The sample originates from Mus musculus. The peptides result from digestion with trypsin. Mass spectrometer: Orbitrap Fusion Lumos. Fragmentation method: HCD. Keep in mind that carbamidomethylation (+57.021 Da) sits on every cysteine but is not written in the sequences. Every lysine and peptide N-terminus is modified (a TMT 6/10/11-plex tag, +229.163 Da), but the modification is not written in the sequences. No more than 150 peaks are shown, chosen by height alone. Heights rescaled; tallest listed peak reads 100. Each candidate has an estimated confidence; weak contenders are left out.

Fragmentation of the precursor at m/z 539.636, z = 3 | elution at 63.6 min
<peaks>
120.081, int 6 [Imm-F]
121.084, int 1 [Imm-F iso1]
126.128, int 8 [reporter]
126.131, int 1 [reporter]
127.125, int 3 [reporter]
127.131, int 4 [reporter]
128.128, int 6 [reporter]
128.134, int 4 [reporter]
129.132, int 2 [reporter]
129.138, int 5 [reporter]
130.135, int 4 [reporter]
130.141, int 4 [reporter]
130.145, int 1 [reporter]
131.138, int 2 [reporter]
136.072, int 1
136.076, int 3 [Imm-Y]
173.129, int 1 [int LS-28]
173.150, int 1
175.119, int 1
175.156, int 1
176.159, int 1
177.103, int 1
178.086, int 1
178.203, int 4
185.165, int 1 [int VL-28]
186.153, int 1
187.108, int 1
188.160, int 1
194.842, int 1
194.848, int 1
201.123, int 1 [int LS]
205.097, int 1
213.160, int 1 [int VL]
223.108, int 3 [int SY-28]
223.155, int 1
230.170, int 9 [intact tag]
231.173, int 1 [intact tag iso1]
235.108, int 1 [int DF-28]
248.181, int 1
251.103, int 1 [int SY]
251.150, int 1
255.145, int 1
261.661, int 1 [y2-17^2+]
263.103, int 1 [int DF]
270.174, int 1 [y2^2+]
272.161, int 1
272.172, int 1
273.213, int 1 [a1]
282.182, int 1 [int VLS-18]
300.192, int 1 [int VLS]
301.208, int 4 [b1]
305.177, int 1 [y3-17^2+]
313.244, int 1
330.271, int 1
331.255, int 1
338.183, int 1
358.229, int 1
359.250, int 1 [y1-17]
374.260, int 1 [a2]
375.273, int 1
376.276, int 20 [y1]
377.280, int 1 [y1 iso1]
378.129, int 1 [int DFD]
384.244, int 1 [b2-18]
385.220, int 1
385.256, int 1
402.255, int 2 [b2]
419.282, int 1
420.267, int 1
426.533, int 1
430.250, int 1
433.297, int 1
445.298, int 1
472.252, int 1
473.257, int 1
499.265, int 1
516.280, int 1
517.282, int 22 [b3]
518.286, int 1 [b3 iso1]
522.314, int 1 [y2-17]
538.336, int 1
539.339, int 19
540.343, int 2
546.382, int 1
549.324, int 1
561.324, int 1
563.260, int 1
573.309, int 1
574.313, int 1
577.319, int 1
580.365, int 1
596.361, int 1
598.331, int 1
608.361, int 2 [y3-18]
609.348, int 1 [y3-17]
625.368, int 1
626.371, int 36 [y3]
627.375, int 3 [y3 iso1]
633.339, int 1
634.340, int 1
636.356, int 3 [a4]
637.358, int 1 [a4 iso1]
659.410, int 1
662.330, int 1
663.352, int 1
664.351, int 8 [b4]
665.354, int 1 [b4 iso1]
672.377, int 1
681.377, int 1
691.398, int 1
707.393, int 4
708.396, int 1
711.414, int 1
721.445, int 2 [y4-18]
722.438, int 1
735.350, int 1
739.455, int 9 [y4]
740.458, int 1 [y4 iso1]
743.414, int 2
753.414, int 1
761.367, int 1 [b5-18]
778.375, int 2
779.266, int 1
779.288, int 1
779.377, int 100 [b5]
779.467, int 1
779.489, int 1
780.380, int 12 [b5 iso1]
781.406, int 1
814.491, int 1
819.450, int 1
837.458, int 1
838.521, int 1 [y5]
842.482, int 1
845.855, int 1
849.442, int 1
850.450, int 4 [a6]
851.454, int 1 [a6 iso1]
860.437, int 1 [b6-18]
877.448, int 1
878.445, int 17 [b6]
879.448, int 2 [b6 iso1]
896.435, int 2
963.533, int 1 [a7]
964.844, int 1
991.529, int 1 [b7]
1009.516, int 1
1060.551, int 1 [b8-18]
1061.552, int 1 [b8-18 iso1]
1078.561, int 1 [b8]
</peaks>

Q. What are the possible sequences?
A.
1. ATDFDVLSYK	99%
Probable second peptide in the scan: AEFGFDLSHIPR, 3+, precursor 539.96. Ions: y1 175.119, y2 272.172, y3 385.256, b2 430.250, b3 577.319, b4 634.340, b5 781.406, y7 837.458, b6 896.435, b7 1009.516